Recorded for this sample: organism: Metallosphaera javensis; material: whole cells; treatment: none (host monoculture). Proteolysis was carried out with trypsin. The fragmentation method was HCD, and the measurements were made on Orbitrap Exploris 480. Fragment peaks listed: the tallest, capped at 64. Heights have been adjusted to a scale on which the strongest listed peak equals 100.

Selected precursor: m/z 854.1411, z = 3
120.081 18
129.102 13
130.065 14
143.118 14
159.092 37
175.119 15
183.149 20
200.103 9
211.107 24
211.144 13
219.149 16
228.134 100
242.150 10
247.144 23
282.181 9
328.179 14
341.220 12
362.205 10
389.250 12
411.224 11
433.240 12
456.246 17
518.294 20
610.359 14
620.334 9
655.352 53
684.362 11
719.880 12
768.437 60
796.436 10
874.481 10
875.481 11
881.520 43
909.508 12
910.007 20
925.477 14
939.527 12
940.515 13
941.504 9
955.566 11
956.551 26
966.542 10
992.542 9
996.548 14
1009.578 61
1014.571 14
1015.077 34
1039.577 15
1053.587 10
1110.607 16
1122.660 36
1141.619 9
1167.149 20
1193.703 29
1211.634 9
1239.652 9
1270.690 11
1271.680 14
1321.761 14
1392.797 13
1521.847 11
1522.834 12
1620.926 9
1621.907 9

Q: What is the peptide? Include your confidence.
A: VQIDINKEVEAQALQIIHELTR, very strong

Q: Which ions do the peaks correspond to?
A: 175.119 y1; 200.103 internal AQ; 211.107 b2-NH3; 228.134 b2; 242.150 internal QI; 328.179 y5++; 341.220 b3; 389.250 y3; 456.246 b4; 518.294 y4; 620.334 b11++; 655.352 y5; 684.362 b12++; 719.880 b13++; 768.437 y6; 875.481 y15++; 881.520 y7; 939.527 y16++; 940.515 b8; 992.542 y8-NH3; 996.548 y17++; 1009.578 y8; 1039.577 b9; 1110.607 y19++; 1122.660 y9; 1167.149 y20++; 1193.703 y10; 1239.652 b11; 1321.761 y11; 1392.797 y12; 1521.847 y13

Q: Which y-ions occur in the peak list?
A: y1, y3, y4, y5, y6, y7, y8, y9, y10, y11, y12, y13, y15, y16, y17, y19 and y20.

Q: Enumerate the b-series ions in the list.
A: b2, b3, b4, b8, b9, b11, b12 and b13.

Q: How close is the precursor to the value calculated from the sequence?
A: The error is -0.2 ppm relative to the theoretical m/z of 854.1413.